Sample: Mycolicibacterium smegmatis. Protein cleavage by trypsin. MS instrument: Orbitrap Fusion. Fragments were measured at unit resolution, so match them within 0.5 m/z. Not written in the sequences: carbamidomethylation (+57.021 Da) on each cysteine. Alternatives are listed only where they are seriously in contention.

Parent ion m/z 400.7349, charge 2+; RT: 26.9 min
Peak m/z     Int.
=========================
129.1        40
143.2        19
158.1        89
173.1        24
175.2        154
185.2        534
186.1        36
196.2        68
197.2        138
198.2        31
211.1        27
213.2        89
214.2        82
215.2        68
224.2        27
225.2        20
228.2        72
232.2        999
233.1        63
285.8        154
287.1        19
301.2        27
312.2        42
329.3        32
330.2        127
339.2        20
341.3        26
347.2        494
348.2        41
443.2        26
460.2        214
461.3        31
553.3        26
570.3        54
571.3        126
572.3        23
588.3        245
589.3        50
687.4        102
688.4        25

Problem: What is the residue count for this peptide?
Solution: It contains 7 residues.

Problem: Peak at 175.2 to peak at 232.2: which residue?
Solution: The step is 57.0; glycine (G) has residue mass 57.0 and matches it.

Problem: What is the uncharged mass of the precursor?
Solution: The neutral mass is 799.455 Da, from (m/z − 1.00728) × 2.

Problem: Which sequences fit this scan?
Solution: LINLDGR (85%); or LNILDGR (10%)

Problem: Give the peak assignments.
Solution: y1-NH3+ 158.1, y1+ 175.2, y2+ 232.2, y3-H2O+ 329.3, y3-NH3+ 330.2, b3+ 341.3, y3+ 347.2, y4-NH3+ 443.2, y4+ 460.2, y4+ 13C 461.3, y6+ 687.4, y6+ 13C 688.4

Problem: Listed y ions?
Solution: y1, y2, y3, y4 and y6.

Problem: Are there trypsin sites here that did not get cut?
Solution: No, none.

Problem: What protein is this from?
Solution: HpcE protein (MSMEG_2007, A0QTY3), residues 3 to 9; number of other genes with the same peptide: 1.

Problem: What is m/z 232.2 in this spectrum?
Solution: Assignment for m/z 232.2: y2+, i.e. the last 2 residues (GR), charge 1+.